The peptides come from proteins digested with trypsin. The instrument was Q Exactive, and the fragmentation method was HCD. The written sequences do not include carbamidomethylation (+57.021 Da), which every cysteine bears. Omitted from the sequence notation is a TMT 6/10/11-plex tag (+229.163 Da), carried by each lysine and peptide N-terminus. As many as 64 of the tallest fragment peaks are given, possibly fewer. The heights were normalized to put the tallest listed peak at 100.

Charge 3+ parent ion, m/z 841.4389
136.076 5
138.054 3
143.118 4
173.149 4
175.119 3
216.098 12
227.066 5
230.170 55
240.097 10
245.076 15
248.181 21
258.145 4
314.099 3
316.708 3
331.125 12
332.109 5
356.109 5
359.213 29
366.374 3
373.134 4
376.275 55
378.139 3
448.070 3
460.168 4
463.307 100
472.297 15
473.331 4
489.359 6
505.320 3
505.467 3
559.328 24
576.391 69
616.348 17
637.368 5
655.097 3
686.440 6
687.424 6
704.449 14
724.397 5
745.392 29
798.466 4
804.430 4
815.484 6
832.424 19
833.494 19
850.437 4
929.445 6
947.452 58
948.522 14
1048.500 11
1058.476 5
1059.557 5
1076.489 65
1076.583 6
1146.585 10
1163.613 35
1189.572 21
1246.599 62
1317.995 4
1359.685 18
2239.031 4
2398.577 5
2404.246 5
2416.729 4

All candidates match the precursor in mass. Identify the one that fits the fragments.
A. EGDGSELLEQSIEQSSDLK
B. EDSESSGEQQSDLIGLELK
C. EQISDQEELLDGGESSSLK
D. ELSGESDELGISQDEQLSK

D; ELSGESDELGISQDEQLSK.

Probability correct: 90%
Explained peaks: y_2 463.31, y_3 576.39, b_8 1076.49, b_10 1246.60, b_7 947.45, y_1 376.28, whole tag 230.17, y_8 1163.61, b_1 359.21, b_5 745.39, b_3 559.33, b_9 1189.57, y_5 833.49, b_6 832.42, b_11 1359.69, b_4 616.35, internal DE 245.08, b_2 472.30, y_4 704.45, y_6 948.52, internal SQD 331.13, internal SQ 216.10, a_8 1048.50, y_8-NH3 1146.59, y_4-H2O 686.44, y_7 1076.58, y_4-NH3 687.42, b_7-H2O 929.45, y_5-H2O 815.48, b_8-H2O 1058.48, internal ESD 332.11, y_7-NH3 1059.56, internal DE-H2O 227.07, internal LSG 258.15, a_6 804.43, internal QDE 373.13, internal SQDE 460.17, internal ESD-H2O 314.10